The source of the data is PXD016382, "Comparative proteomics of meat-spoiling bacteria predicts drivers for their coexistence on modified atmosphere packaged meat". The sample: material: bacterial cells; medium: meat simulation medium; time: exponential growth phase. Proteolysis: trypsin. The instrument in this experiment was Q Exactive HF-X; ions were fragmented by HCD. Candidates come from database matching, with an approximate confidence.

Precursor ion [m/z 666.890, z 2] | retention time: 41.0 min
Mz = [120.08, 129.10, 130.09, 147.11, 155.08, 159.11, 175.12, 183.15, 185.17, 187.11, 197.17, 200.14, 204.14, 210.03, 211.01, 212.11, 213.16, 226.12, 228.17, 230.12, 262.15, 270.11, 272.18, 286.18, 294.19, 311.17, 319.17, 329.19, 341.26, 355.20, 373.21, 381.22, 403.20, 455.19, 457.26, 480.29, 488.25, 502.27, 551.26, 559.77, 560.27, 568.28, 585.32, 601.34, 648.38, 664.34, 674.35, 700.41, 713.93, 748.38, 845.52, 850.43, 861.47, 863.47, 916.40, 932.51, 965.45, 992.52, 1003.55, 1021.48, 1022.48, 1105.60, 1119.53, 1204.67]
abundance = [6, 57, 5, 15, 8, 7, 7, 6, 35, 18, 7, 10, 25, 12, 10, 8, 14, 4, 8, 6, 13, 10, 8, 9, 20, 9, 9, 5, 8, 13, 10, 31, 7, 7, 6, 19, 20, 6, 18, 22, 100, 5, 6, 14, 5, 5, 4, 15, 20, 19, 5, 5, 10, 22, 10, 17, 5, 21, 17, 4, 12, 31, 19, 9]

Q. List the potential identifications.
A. KVIEYVIPESR, 99%

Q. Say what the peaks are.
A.
  1105.60 y9
  863.47 y7
  992.52 y8
  488.25 y4
  700.41 y6
  601.34 y5
  262.15 y2
  1204.67 y10
  228.17 b2
  341.26 b3
  175.12 y1
  845.52 b7